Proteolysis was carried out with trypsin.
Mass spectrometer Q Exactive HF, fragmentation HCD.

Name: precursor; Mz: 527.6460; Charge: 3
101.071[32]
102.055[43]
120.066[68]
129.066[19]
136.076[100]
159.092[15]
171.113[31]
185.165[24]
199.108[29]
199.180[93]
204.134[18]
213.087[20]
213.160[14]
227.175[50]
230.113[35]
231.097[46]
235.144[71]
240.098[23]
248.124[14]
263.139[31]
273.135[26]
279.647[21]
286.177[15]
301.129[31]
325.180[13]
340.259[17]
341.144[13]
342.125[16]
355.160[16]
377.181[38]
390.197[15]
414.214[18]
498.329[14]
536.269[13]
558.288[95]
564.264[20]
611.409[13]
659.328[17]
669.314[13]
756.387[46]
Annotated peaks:
204.134	y2 +GK
390.197	y4 +GE
558.288	y6 +PA
279.647	y6++
659.328	y7 +T
756.387	y8 +P
227.175	b2 +LI
340.259	b3 +L
611.409	b6 +VTA
199.180	a2
286.177	int TAI
355.160	int PAGE
102.055	imm(E)
Shortlist:
1. LILVTAITPTPAGEGK (confidence 0.99)
Modifications: none
Chemical formula: C72H125N17O22
Monoisotopic mass: 1579.9185 Da
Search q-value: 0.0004
Precursor neutral mass: 1579.916 Da